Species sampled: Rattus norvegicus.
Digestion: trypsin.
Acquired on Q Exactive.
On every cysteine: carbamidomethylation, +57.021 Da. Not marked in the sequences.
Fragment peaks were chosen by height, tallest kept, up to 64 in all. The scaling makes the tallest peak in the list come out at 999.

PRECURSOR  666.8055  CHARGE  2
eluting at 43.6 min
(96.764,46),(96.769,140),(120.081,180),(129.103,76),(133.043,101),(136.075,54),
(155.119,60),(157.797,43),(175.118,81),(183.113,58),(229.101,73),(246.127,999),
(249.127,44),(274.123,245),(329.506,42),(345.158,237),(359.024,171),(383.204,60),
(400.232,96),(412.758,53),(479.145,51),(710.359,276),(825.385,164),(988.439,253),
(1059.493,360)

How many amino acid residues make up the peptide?
10 amino acid residues.

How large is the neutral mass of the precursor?
It comes to 1331.596 Da, via (m/z − 1.00728) × 2.

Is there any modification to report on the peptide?
The answer is no.

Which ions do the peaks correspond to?
| m/z | ion |
|---|---|
| 120.081 | imm F |
| 133.043 | a1 |
| 136.075 | imm Y |
| 175.118 | y1 |
| 246.127 | a2 |
| 274.123 | b2 |
| 345.158 | b3 |
| 383.204 | y3-17 |
| 400.232 | y3 |
| 710.359 | y5 |
| 825.385 | y6 |
| 988.439 | y7 |
| 1059.493 | y8 |

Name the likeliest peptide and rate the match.
CLAYDFYPQR [0.99]

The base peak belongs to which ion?
m/z 246.127: a2, the first 2 residues (CL), charge 1+, minus CO.

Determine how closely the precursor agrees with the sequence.
The mass error is -0.3 ppm, as the calculated m/z is 666.8057.

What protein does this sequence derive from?
Zinc-alpha-2-glycoprotein (Azgp1, Q63678), residues 220 to 229.